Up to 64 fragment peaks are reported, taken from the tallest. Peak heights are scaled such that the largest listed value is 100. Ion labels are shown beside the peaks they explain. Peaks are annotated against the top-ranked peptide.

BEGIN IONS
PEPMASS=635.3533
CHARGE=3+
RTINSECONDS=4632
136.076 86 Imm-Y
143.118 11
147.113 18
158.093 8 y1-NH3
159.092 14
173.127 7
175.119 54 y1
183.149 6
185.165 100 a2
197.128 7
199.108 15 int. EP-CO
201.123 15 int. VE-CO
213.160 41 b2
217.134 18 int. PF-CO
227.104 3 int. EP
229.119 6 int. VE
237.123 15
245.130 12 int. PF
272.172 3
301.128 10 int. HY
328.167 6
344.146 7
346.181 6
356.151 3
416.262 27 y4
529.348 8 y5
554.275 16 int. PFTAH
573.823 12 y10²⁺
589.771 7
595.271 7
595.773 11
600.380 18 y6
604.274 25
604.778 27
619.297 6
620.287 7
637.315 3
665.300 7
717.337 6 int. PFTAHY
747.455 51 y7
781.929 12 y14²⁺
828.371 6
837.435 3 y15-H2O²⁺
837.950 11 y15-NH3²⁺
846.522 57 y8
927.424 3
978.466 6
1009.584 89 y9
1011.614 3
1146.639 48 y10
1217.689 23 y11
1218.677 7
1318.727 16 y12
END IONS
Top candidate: IVEPFTAHYVFALGIAR, 0.99
Elemental formula: C92H138N22O22; Precursor error: +1.3 ppm; Intensity explained: 77%; Bonds covered: 12 of 16; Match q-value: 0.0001; Precursor neutral mass: 1903.038 Da

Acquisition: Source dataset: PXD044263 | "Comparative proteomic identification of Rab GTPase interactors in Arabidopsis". The analysed material came from Arabidopsis thaliana. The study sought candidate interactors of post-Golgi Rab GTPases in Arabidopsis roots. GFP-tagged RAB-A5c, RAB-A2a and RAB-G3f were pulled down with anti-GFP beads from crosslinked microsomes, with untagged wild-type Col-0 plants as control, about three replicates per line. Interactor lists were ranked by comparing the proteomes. Experimental condition: strain: Col-0; material: roots; treatment: naphthyl acetic acid; dose: 5 µM; time: 3 days after treatment (17 days growth); medium: 0.3x Murashige and Skoog, 1% sucrose, liquid; extract: anti-GFP co-immunoprecipitation of crosslinked microsomes. Digestion protease: trypsin. Mass spectrometer used: Q Exactive.